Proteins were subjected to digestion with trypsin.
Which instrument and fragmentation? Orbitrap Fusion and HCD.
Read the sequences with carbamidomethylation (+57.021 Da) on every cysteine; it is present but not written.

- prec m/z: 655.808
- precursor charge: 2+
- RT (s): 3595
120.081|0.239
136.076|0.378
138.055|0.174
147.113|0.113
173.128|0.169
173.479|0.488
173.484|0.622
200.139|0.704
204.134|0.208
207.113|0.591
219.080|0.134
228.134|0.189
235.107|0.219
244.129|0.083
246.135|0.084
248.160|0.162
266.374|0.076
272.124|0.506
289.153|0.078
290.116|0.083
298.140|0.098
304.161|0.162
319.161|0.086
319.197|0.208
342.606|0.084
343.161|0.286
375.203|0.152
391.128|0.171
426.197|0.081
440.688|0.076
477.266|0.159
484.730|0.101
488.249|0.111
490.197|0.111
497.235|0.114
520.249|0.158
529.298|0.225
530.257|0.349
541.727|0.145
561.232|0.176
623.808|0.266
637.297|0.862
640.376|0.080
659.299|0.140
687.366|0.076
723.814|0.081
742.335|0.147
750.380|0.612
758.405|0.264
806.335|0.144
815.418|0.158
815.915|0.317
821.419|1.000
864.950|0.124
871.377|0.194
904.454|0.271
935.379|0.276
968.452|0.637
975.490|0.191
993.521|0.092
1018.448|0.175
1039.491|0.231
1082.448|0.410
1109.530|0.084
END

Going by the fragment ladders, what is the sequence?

For precursor m/z 655.808 and charge 2+: neutral mass 1309.601 Da.

y series, read from the C-terminus, starting from water plus a proton (19.018):
y1 147.113: +128.095 = K
y2 248.160: +101.047 = T
y3 319.197: +71.037 = A
y5 477.266: +158.069 = tentatively A + S, or G + T, order unknown
y6 637.297: +160.031 = C(+57.02)
y7 750.380: +113.083 = L/I
y8 821.419: +71.039 = A
y9 968.452: +147.033 = M(+15.99)
y10 1039.491: +71.039 = A
Step from the last y ion to MH+: 271.12 = tentatively D + R, order unknown

In the b series, reading runs from the N-terminus and begins at a proton (1.007):
b 272.124: +271.117 = tentatively D + R, order unknown
b 343.161: +71.037 = A
b 490.197: +147.036 = M(+15.99)
b 561.232: +71.035 = A

These steps get as far as [271.117]AM(ox)ALC[158.069]ATK, leaving the gaps open. Read L as L or I.

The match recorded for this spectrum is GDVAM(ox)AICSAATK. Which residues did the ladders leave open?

Gap 271.117 -> GDV (271.117)
Gap 158.069 -> SA (158.069)
Peptide mass: 1309.601 Da (calculated).

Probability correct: 0.99
Assignments: y1 (147.113); a3 (244.129); y2 (248.160); b3 (272.124); internal-AM(ox)A (290.116); y3 (319.197); b4 (343.161); b5-CH4SO (426.197); y5 (477.266); y9++ (484.730); y10-CH4SO++ (488.249); b5 (490.197); b6-CH4SO (497.235); y10++ (520.249); b6 (561.232); precursor-CH4SO++ (623.808); y6 (637.297); y7 (750.380); y8 (821.419); y9-CH4SO (904.454); y9 (968.452); y10-CH4SO (975.490); y10 (1039.491)
Probable co-eluting peptide: NLFEM(ox)EPEER/2 at m/z 655.29, with b2 (228.134); y2 (304.161); b3 (375.203); y4 (530.257); y5 (659.299); y6 (806.335); y7 (935.379); y8 (1082.448)